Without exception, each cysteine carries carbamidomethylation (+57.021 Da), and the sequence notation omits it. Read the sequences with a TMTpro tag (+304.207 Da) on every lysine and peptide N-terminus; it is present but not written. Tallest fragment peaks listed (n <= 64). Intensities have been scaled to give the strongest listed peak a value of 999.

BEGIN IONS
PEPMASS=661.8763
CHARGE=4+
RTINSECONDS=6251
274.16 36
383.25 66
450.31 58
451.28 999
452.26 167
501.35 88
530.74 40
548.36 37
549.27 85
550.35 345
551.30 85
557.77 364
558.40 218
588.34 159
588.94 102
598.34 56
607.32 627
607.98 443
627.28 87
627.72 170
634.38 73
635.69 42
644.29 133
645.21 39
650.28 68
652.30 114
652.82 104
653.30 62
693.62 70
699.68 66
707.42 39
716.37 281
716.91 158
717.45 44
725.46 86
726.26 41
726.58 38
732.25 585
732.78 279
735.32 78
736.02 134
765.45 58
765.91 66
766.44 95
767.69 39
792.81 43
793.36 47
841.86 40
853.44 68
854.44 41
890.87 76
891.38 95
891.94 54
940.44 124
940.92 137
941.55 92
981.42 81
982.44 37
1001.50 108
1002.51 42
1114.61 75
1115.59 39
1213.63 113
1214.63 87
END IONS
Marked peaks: y(4)++ at 383.25, y(1) at 451.28, y(1) M+1 at 452.26, b(6)++ at 501.35, y(2) at 550.35, y(2) M+1 at 551.30, b(7)++ at 557.77, y(8)++ at 588.34, b(8)++ at 607.32, y(9)++ at 652.30, y(10)++ at 716.37, b(10)++ at 735.32, y(4) at 765.45, y(11)++ at 766.44, b(11)++ at 792.81, b(13)++ at 891.38, b(14)++ at 940.92, b(6) at 1001.50, b(6) M+1 at 1002.51, b(7) at 1114.61, b(7) M+1 at 1115.59, b(8) at 1213.63, b(8) M+1 at 1214.63
Candidate sequences:
#1 LSSFFDLVQQDPVVSQVK [0.99]
Calculated mass: 2643.4769 Da
Precursor mass error: -0.3 ppm
Share of listed intensity explained: 51%
Backbone bonds with an ion: 10 of 17
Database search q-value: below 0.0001
Residues the ladder does not order: L1-D6, P12-V13, S15-Q16

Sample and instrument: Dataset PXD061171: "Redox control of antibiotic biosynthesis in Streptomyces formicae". Source organism: Streptomyces formicae. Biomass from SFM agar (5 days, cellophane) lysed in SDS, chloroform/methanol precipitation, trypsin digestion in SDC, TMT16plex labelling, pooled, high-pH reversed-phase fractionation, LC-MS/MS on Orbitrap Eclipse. Digestion enzyme: trypsin. MS instrument: Orbitrap Eclipse | fragmentation: CID. The fragment scans are low resolution (about ±0.5 m/z).